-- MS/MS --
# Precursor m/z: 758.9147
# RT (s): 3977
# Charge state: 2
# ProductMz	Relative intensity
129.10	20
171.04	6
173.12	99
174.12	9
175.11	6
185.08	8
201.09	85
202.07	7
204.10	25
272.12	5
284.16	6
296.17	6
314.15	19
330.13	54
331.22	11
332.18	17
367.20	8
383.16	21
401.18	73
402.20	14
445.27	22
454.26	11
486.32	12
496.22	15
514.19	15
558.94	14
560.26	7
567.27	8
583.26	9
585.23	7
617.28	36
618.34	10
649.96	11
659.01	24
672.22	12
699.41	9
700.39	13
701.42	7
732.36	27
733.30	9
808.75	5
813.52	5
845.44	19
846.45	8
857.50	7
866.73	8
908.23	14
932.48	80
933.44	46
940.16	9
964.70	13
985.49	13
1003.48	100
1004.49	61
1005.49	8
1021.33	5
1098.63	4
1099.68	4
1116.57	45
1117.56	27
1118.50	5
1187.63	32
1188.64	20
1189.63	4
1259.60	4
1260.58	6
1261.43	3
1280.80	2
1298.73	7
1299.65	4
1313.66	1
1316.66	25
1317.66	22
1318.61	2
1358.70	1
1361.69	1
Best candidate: SIEALASLDGDLKGK, probability 99%
Modified residues: none; Theoretical neutral mass: 1515.8144 Da; Precursor error: +0.3 ppm; Explained intensity: 84%; Cleavages seen: 12 of 14; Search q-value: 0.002; Observed mass: 1515.815 Da; Termini: one end was not made by the enzyme; Order taken from the database: S1-I2, G14-K15
Ions assigned: 1003.48: y10; 173.12: a2; 201.09: b2; 932.48: y9; 401.18: b4; 1004.49: y10 isotope; 330.13: b3; 933.44: y9 isotope; 1116.57: y11; 617.28: y6; 1187.63: y12; 1117.56: y11 isotope; 732.36: y7; 1316.66: y13; 204.10: y2; 659.01: y13(2+); 445.27: y4; 1317.66: y13 isotope; 383.16: b4-H2O; 129.10: y1-H2O; 1188.64: y12 isotope; 845.44: y8; 314.15: y3-H2O; 332.18: y3; 496.22: b5-H2O; 514.19: b5; 558.94: y11(2+); 402.20: b4 isotope; 985.49: y10-H2O; 672.22: b7; 486.32: a5; 649.96: y13-H2O(2+); 618.34: y6 isotope; 733.30: y7 isotope; 567.27: b6-H2O; 846.45: y8 isotope; 585.23: b6; 560.26: y5; 1298.73: y13-H2O; 1098.63: y11-H2O; 1313.66: b13

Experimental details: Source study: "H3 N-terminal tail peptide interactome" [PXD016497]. Source organism: Xenopus laevis. The digestion used trypsin. For these measurements the instrument was Orbitrap Fusion and fragmentation was done by HCD. MS2 resolution: low (0.5 m/z tolerance).